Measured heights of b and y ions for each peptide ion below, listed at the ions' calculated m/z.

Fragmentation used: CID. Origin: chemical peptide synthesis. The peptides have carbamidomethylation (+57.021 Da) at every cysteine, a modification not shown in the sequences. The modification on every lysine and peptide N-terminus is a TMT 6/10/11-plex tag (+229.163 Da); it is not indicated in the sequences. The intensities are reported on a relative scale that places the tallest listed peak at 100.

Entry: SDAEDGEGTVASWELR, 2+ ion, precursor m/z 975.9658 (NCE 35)
-----
    288.203;3 y(2)
    317.202;3 b(1)
    417.246;2 y(3)
    432.229;26 b(2)
    503.266;6 b(3)
    574.291;1 y(10)++
    602.801;3 y(11)++
    603.325;4 y(4)
    632.309;14 b(4)
    660.315;1 y(12)++
    690.357;8 y(5)
    724.836;1 y(13)++
    747.336;99 b(5)
    760.355;1 y(14)++
    761.394;10 y(6)
    804.357;7 b(6)
    817.868;3 y(15)++
    860.462;8 y(7)
    933.400;23 b(7)
    961.510;4 y(8)
    990.421;3 b(8)
    1018.532;28 y(9)
    1091.469;8 b(9)
    1147.574;4 y(10)
    1190.537;9 b(10)
    1204.596;100 y(11)
    1261.575;12 b(11)
    1319.623;14 y(12)
    1348.607;5 b(12)
    1448.665;5 y(13)
    1519.702;24 y(14)
    1534.686;2 b(13)
    1634.729;5 y(15)
    1663.729;12 b(14)
    1776.812;8 b(15)
-----

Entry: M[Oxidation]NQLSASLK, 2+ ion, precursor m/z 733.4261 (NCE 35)
-----
    376.276;100 y(1)
    377.206;46 b(1)
    488.305;2 y(7)++
    489.360;45 y(2)
    491.249;13 b(2)
    576.392;74 y(3)
    619.307;51 b(3)
    647.429;48 y(4)
    819.423;19 b(5)
    847.545;51 y(6)
    890.460;29 b(6)
    975.604;21 y(7)
    977.492;20 b(7)
    1089.646;58 y(8)
    1090.576;49 b(8)
-----

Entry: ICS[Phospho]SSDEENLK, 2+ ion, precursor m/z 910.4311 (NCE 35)
-----
    376.276;1 y(1)
    603.403;1 y(3)
    732.445;1 y(4)
    844.347;1 b(5)
    861.488;100 y(5)
    959.374;2 b(6)
    1150.579;2 y(8)
-----

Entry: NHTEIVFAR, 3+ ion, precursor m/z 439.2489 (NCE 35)
-----
    175.119;4 y(1)
    241.140;18 b(2)++
    246.156;8 y(2)
    291.664;48 b(3)++
    303.192;3 y(5)++
    344.213;14 b(1)
    356.185;100 b(4)++
    393.224;54 y(3)
    412.727;66 b(5)++
    418.237;31 y(7)++
    462.261;23 b(6)++
    481.272;60 b(2)
    486.767;1 y(8)++
    492.293;86 y(4)
    535.795;5 b(7)++
    571.314;2 b(8)++
    582.320;3 b(3)
    605.377;93 y(5)
    711.362;7 b(4)
    734.420;37 y(6)
    824.446;2 b(5)
    835.467;4 y(7)
-----

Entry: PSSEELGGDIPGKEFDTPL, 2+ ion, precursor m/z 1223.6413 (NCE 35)
-----
    630.330;4 b(4)
    759.372;8 b(5)
    844.459;1 y(14)++
    863.475;5 b(13)++
    872.456;7 b(6)
    927.996;9 b(14)++
    929.478;4 b(7)
    986.499;4 b(8)
    1001.530;6 b(15)++
    1017.017;8 y(17)++
    1059.044;100 b(16)++
    1078.598;2 y(7)
    1101.526;59 b(9)
    1109.568;22 b(17)++
    1135.620;4 y(8)
    1158.094;2 b(18)++
    1214.610;2 b(10)
    1232.672;9 y(9)
    1345.756;16 y(10)
    1517.805;2 y(12)
    1574.826;4 y(13)
    1687.910;2 y(14)
    1816.953;1 y(15)
-----

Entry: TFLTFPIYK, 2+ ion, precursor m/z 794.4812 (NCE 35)
-----
    331.218;8 b(1)
    376.276;13 y(1)
    478.286;20 b(2)
    539.339;19 y(2)
    591.370;28 b(3)
    652.423;4 y(3)
    692.418;35 b(4)
    749.476;100 y(4)
    839.486;37 b(5)
    896.544;31 y(5)
    936.539;2 b(6)
    997.592;33 y(6)
    1049.623;9 b(7)
    1110.676;12 y(7)
    1212.687;5 b(8)
    1257.745;12 y(8)
-----

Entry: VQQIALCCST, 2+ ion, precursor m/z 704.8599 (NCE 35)
-----
    329.239;5 b(1)
    367.128;16 y(3)
    457.297;15 b(2)
    527.159;67 y(4)
    585.356;23 b(3)
    640.243;30 y(5)
    698.440;15 b(4)
    711.280;3 y(6)
    769.477;51 b(5)
    824.364;10 y(7)
    882.561;100 b(6)
    952.423;5 y(8)
    1042.592;38 b(7)
    1080.481;4 y(9)
    1202.622;6 b(8)
-----

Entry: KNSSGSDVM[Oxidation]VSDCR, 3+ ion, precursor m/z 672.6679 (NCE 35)
-----
    335.150;63 y(2)
    567.811;42 b(7)++
    614.750;5 y(11)++
    617.346;16 b(8)++
    636.277;16 y(5)
    690.863;11 b(9)++
    740.398;11 b(10)++
    841.427;100 b(12)++
    882.381;11 y(7)
-----

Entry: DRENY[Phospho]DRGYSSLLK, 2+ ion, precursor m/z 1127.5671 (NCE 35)
-----
    345.197;5 b(1)
    376.276;12 y(1)
    489.360;5 y(2)
    501.298;6 b(2)
    602.444;4 y(3)
    630.341;5 b(3)
    634.364;1 y(9)++
    689.476;7 y(4)
    739.817;1 b(9)++
    744.384;5 b(4)
    755.879;3 y(10)++
    776.508;4 y(5)
    783.333;5 b(10)++
    826.849;5 b(11)++
    883.391;5 b(12)++
    939.571;11 y(6)
    955.472;100 y(13)++
    987.413;6 b(5)
    996.593;15 y(7)
    1102.440;39 b(6)
    1152.694;47 y(8)
    1258.542;3 b(7)
    1267.721;2 y(9)
    1315.563;2 b(8)
    1478.626;3 b(9)
    1510.750;4 y(10)
    1565.658;1 b(10)
    1624.793;4 y(11)
    1753.836;2 y(12)
    1765.774;3 b(12)
    1878.859;8 b(13)
    1909.937;6 y(13)
-----

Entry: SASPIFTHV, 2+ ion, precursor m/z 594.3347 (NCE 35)
-----
    255.145;31 y(2)
    317.202;2 b(1)
    356.193;17 y(3)
    357.203;3 y(6)++
    388.239;2 b(2)
    475.271;13 b(3)
    503.261;12 y(4)
    535.795;55 b(8)++
    572.324;10 b(4)
    685.408;48 b(5)
    713.398;4 y(6)
    800.430;1 y(7)
    832.477;54 b(6)
    871.467;1 y(8)
    933.524;100 b(7)
-----

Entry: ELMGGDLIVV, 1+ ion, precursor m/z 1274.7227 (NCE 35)
-----
    472.297;5 b(2)
    603.337;9 b(3)
    660.359;7 b(4)
    717.380;6 b(5)
    832.407;68 b(6)
    945.491;57 b(7)
    1058.575;95 b(8)
    1157.644;100 b(9)
-----

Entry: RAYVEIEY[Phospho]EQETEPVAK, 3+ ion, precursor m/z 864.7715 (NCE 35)
-----
    322.221;2 y(4)++
    376.276;5 y(1)
    386.271;1 b(1)
    424.745;3 b(5)++
    447.313;9 y(2)
    481.287;2 b(6)++
    546.381;9 y(3)
    620.372;2 b(3)
    643.434;78 y(4)
    667.323;4 b(8)++
    719.440;4 b(4)
    731.844;6 b(9)++
    772.477;8 y(5)
    795.874;11 b(10)++
    848.483;4 b(5)
    873.524;8 y(6)
    910.919;7 b(12)++
    961.567;8 b(6)
    975.440;100 b(13)++
    1002.567;4 y(7)
    1023.967;4 b(14)++
    1073.501;7 b(15)++
    1090.609;3 b(7)
    1109.019;6 b(16)++
    1130.625;2 y(8)
    1333.639;1 b(8)
    1462.682;2 b(9)
    1949.873;1 b(13)
-----